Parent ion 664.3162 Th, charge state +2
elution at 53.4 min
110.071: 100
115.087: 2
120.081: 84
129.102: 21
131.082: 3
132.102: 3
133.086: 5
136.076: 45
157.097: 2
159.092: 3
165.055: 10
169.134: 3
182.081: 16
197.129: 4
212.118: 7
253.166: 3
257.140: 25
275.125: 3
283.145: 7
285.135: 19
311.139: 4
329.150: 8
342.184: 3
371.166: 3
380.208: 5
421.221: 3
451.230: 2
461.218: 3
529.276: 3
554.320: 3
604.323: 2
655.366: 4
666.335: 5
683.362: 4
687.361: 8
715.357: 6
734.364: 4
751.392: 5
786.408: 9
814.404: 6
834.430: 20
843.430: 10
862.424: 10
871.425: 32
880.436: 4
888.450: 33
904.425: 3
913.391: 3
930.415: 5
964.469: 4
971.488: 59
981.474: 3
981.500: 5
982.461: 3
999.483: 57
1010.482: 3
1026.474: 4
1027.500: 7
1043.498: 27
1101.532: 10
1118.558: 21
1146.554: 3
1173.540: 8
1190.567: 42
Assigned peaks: 182.081 y1+ +Y, 329.150 y2+ +F, 930.415 y7+, 1043.498 y8+ +L, 1190.567 y9+ +F, 285.135 b2+ +HF, 554.320 b4+ +LR, 683.362 b5+ +E, 342.184 b5++, 814.404 b6+ +M, 871.425 b7+ +G, 999.483 b8+ +Q, 1146.554 b9+ +F, 311.139 y2-H2O+, 913.391 y7-NH3+, 1026.474 y8-NH3+, 1173.540 y9-NH3+, 380.208 b3-H2O+, 666.335 b5-NH3+, 981.474 b8-H2O+, 982.461 b8-NH3+, 257.140 a2+, 655.366 a5+, 786.408 a6+, 843.430 a7+, 971.488 a8+, 1118.558 a9+, 110.071 H immonium, 120.081 F immonium, 136.076 Y immonium
Match: HFLREMGQFY
Confidence: 99%
Mods: none
Monoisotopic mass: 1326.6179 Da
Mass error: -0.1 ppm
Matched intensity: 74%
Bonds covered: 9 of 9
Taxon: Homo sapiens
Neutral mass: 1326.618 Da
Residues whose order the peaks leave open: none

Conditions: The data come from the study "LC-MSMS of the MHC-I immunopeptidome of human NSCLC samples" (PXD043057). The sample material stems from Homo sapiens. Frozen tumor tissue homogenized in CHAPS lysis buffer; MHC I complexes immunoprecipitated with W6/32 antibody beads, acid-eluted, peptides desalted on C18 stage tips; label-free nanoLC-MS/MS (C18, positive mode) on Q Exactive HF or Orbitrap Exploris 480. The sample: material: lung tumor tissue; clinical group: non-small cell lung carcinoma; extract: MHC class I immunoprecipitation (W6/32), eluted peptides. No protease digestion was performed before the peptides were measured.